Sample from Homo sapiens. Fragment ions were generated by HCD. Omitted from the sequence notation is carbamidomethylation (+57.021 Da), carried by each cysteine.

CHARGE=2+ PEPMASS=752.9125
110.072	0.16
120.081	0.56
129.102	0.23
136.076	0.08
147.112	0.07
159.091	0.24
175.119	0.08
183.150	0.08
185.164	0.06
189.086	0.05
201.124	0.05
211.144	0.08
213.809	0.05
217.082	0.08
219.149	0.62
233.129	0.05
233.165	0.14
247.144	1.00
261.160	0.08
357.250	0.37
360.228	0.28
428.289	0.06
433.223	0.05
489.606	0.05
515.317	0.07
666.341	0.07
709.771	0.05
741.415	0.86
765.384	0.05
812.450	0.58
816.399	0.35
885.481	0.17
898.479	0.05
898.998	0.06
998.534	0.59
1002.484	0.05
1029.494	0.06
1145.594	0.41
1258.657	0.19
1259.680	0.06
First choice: VFIFWAPESAPLK
P(correct): 99%
Elemental formula: C76H109N15O17
Calculated mass: 1503.8126 Da
Peak assignments:
mz,ion
147.112,y1
357.250,y3
428.289,y4
515.317,y5
741.415,y7
812.450,y8
998.534,y9
1145.594,y10
247.144,b2
360.228,b3
129.102,y1-H2O
219.149,a2
183.150,internal-PL-CO
189.086,internal-ES-CO
211.144,internal-PL
217.082,internal-ES
233.165,internal-FI-CO
261.160,internal-FI
120.081,F immonium
159.091,W immonium